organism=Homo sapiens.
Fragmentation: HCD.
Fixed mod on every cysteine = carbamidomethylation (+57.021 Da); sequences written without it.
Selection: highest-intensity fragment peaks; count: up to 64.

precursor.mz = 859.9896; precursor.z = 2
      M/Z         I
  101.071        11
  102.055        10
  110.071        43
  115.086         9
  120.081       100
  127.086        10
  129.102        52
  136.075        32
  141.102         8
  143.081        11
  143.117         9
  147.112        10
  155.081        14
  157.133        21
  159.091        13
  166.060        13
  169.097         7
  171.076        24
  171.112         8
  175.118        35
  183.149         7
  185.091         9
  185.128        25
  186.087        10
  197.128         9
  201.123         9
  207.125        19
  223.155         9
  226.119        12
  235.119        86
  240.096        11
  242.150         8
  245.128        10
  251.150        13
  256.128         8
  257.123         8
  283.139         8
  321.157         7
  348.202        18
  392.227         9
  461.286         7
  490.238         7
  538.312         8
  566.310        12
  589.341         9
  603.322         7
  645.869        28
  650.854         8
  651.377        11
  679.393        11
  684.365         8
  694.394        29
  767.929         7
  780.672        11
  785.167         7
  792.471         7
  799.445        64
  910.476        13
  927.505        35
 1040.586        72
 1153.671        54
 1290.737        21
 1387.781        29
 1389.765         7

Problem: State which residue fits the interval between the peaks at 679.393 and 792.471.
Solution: Here the gap is 113.078, a match for leucine or isoleucine (L/I) with its residue mass of 113.084.

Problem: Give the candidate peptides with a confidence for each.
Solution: ALFPHLLQPVLWER
P(correct): 99%

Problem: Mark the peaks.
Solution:
m/z 120.081: imm. F
m/z 235.119: internal PH
m/z 1040.586: y8
m/z 799.445: y6
m/z 1153.671: y9
m/z 110.071: imm. H
m/z 927.505: y7
m/z 175.118: y1
m/z 1387.781: y11
m/z 694.394: y11²⁺
m/z 645.869: y10²⁺
m/z 185.128: b2
m/z 157.133: a2
m/z 1290.737: y10
m/z 207.125: internal PH-CO
m/z 348.202: internal PHL
m/z 910.476: y7-NH3
m/z 251.150: internal HL
m/z 159.091: imm. W
m/z 566.310: b5
m/z 226.119: internal QP
m/z 101.071: imm. Q
m/z 679.393: b6
m/z 245.128: internal FP
m/z 102.055: imm. E
m/z 589.341: internal PHLLQ
m/z 197.128: internal PV
m/z 223.155: internal HL-CO
m/z 538.312: a5
m/z 242.150: internal LQ
m/z 490.238: y3
m/z 603.322: y4
m/z 461.286: internal PHLL
m/z 792.471: b7
m/z 767.929: y12²⁺

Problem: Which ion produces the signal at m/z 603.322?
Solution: That's y4 at m/z 603.322, in other words the last 4 residues (LWER), charge 1+.